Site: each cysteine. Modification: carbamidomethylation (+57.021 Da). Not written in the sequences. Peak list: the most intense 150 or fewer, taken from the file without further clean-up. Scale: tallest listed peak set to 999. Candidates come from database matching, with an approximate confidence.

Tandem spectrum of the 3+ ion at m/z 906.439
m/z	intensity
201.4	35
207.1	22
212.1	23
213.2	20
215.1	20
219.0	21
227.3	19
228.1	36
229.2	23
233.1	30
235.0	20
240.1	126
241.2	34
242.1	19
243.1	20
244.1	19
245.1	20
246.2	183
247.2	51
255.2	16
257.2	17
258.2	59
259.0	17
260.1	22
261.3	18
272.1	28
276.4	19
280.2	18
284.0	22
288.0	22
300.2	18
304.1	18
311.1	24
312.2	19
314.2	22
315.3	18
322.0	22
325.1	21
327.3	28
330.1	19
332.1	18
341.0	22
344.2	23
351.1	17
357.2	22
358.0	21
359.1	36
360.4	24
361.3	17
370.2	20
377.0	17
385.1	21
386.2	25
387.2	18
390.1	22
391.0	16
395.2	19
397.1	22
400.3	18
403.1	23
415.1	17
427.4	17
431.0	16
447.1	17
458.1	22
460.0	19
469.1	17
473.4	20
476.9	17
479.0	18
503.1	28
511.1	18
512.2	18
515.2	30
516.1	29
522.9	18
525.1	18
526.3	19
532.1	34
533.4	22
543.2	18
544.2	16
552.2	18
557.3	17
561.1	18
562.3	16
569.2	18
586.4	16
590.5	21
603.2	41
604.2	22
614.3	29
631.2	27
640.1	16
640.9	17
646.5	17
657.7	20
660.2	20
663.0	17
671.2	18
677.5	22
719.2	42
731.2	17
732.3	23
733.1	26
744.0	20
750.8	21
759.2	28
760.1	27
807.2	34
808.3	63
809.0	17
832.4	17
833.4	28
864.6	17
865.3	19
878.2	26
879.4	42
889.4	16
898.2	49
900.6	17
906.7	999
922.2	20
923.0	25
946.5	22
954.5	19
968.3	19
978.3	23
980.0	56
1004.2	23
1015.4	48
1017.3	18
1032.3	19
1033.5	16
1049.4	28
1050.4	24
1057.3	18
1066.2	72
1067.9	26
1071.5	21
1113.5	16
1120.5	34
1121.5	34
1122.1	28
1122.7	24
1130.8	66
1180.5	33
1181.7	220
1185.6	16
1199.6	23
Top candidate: GTVVTETADDDLFTTYRLDLEDAR picked at isotope +1
Assignment confidence: 50%
Also possible: something unlisted (prob. 50%)
Identified fragments:
| m/z | ion |
|---|---|
| 246.2 | y2 |
| 240.1 | b3-H2O |
| 258.2 | b3 |
| 603.2 | y5 |
| 807.2 | y13 2+ |
| 357.2 | b4 |
| 604.2 | y5 isotope |
| 922.2 | y15 2+ |
| 864.6 | y14 2+ |
| 586.4 | y5-NH3 |

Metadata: Biological source: Bacillus subtilis subsp. subtilis NCIB 3610 = ATCC 6051 = DSM 10. Time-resolved study of metabolic remodeling during pellicle biofilm development in Bacillus subtilis, combining metabolomics, transcriptomics and proteomics. Biofilm cells were sampled at time points from 8 to 32 hours of growth; these runs are proteomic analyses of late biofilm time points. Conditions of this sample: strain: NCIB 3610; material: pellicle biofilm cells; time: 28 h. Protease used: trypsin. Note that fragmentation was by HCD. Low-resolution MS/MS; allow 0.5 m/z on fragment masses.